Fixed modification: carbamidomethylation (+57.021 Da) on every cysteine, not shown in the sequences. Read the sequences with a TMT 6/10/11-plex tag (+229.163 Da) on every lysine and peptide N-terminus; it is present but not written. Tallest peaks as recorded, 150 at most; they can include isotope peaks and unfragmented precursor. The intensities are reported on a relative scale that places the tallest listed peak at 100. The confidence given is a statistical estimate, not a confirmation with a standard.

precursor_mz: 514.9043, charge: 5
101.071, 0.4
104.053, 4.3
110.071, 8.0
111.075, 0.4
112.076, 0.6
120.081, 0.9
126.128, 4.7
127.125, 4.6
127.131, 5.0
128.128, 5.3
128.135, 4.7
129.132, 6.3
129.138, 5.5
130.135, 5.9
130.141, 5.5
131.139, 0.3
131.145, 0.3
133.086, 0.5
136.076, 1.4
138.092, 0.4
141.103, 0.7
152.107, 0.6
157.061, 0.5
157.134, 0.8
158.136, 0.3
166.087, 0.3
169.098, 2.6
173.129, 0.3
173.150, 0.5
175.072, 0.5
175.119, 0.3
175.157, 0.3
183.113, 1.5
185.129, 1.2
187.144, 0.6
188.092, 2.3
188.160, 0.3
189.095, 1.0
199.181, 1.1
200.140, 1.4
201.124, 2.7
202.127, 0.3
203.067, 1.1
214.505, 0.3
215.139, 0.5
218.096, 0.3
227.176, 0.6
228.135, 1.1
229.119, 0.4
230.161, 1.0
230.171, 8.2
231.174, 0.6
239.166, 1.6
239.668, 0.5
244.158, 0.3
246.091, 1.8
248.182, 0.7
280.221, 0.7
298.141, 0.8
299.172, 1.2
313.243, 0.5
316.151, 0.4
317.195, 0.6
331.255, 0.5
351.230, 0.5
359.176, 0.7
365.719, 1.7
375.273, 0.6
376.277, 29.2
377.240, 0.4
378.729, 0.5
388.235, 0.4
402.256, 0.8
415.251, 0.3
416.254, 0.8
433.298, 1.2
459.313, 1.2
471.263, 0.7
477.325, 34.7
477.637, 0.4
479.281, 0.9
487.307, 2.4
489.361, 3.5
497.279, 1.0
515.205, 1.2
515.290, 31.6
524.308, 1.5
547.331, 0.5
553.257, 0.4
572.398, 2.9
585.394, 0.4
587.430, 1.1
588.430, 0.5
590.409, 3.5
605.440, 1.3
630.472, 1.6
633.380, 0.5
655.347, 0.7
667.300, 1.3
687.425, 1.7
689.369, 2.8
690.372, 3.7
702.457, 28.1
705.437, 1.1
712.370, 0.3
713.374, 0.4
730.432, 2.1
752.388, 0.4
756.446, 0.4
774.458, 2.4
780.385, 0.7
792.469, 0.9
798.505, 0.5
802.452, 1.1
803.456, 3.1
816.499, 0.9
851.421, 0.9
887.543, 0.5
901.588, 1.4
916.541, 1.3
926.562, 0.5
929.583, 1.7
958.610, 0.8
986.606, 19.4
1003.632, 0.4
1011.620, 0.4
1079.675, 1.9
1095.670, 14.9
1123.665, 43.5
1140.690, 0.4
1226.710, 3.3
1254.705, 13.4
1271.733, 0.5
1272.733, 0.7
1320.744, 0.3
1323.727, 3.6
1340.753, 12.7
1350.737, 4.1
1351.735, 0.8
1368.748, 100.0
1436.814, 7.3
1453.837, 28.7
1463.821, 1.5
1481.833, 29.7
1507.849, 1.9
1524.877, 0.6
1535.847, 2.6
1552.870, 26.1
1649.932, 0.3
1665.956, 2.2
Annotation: 104.053 (Imm-M) | 110.071 (Imm-H) | 111.075 (Imm-H M+1) | 126.128 (tag reporter) | 127.125 (tag reporter) | 127.131 (tag reporter) | 128.128 (tag reporter) | 128.135 (tag reporter) | 129.132 (tag reporter) | 129.138 (tag reporter) | 130.135 (tag reporter) | 130.141 (tag reporter) | 131.139 (tag reporter) | 131.145 (tag reporter) | 157.134 (int. IA-CO) | 173.129 (int. LS-CO) | 175.072 (int. SD-CO) | 183.113 (int. LS-H2O) | 185.129 (int. IA) | 187.144 (int. LT-CO) | 199.181 (int. LL-CO) | 200.140 (int. NI-CO) | 201.124 (int. LS) | 202.127 (int. LS M+1) | 203.067 (int. SD) | 215.139 (int. LT) | 218.096 (int. MN-CO) | 227.176 (int. LL) | 228.135 (int. NI) | 229.119 (int. DL) | 230.161 (y2-H2O++) | 230.171 (whole tag) | 231.174 (whole tag M+1) | 239.166 (y2++) | 239.668 (y2++ M+1) | 246.091 (int. MN) | 298.141 (int. LSD-H2O) | 299.172 (int. NIA) | 316.151 (int. LSD) | 359.176 (int. MNI) | 376.277 (y1+) | 459.313 (y2-H2O+) | 477.325 (y2+) | 572.398 (y3-H2O+) | 587.430 (b1+) | 588.430 (b1+ M+1) | 590.409 (y3+) | 687.425 (y4-H2O+) | 702.457 (b2+) | 705.437 (y4+) | 774.458 (y5-H2O+) | 792.469 (y5+) | 816.499 (b4+) | 887.543 (y6-H2O+) | 901.588 (a5+) | 929.583 (b5+) | 958.610 (a6+) | 986.606 (b6+) | 1095.670 (a7+) | 1123.665 (b7+) | 1226.710 (a8+) | 1254.705 (b8+) | 1340.753 (a9+) | 1350.737 (b9-H2O+) | 1351.735 (b9-H2O+ M+1) | 1368.748 (b9+) | 1453.837 (a10+) | 1463.821 (b10-H2O+) | 1481.833 (b10+) | 1524.877 (a11+) | 1535.847 (b11-NH3+) | 1552.870 (b11+) | 1665.956 (b12+)
Assignment: KN(deam)GGLGHMNIALLSDLTK
Conf.: 0.98
Modified residues: deamidation on N2
Formula: C105[13C]12H199N26[15N]3O32S
Calculated mass: 2569.4870 Da
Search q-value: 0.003
Protein: Thioredoxin-dependent peroxide reductase, mitochondrial (PRDX3, P30048)
Organism: Homo sapiens
Residues whose order the peaks leave open: none

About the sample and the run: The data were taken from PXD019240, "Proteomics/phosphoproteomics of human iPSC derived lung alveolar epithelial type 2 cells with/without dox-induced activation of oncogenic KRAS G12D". The sample is from Homo sapiens. Recorded for this sample: strain: iPSC line with NKX2-1 GFP and SFTPC tdTomato reporters; material: iPSC-derived alveolar epithelial type 2 cells; genotype: doxycycline-inducible KRAS G12D in AAVS1; extract: whole proteome; tmt mix: doxycycline vs vehicle. Peptides were generated by digestion with trypsin. MS/MS acquired on Q Exactive HF-X. The peak lists were processed by MaxQuant, which moves fragments of known charge to their 1+ m/z.